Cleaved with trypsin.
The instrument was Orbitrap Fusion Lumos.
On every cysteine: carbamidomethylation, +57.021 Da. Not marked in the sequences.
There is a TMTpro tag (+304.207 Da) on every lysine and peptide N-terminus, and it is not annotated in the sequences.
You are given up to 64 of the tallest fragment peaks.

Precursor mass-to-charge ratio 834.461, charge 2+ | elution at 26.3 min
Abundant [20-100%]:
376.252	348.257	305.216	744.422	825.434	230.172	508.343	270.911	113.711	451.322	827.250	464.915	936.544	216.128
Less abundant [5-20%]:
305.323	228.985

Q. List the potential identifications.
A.
1. APEAAVSDDGK (prob. 99%)

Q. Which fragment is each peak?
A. {"tag ion": 305.216, "a1": 348.257, "b1": 376.252, "y1": 451.322, "y2": 508.343, "b5": 744.422, "y5": 825.434}